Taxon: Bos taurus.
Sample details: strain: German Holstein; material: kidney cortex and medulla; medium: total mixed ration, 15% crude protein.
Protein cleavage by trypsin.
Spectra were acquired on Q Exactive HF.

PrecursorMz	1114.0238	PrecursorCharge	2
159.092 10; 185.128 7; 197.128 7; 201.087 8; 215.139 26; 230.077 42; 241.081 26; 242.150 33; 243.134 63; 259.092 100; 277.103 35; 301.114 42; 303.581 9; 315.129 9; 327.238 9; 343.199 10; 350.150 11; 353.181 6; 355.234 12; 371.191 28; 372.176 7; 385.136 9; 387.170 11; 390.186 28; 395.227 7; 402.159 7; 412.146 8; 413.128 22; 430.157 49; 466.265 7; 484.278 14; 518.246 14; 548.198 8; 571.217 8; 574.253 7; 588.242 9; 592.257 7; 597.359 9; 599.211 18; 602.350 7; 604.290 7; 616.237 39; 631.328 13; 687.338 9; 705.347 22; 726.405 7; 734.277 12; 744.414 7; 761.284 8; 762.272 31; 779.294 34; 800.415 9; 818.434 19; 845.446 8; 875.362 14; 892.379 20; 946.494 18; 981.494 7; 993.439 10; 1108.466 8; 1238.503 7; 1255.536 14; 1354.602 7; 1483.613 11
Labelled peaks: y2 277.103, y3 390.186, y5 518.246, y6 631.328, y7 744.414, b2 230.077, b3 301.114, b4 430.157, b5 616.237, b6 779.294, b7 892.379, b8 993.439, b9 1108.466, b10 1255.536, b11 1354.602, b12 1483.613, y2-H2O 259.092, y3-H2O 372.176, y7-H2O 726.405, b4-H2O 412.146, b4-NH3 413.128, b5-NH3 599.211, b6-H2O 761.284, b6-NH3 762.272, b7-NH3 875.362, b10-NH3 1238.503, a4 402.159, a5 588.242, internal AL 185.128, internal IT-H2O 197.128, internal AE 201.087, internal IT 215.139, internal LGA 242.150, internal EL 243.134, internal NAE 315.129, internal WY 350.150, internal LLGA 355.234, internal GALE 371.191, Imm-W 159.092
Peptide candidates: {"DNAEWYITDFVELLGALEE": "secure"}
Modifications: none; Formula: C102H147N21O35; Calculated monoisotopic mass: 2226.0368 Da; Mass error: -1.7 ppm; Share of listed intensity explained: 76%; Protein's organism: Bos taurus; Observed mass: 2226.033 Da; Order taken from the database: D1-N2, G15-A16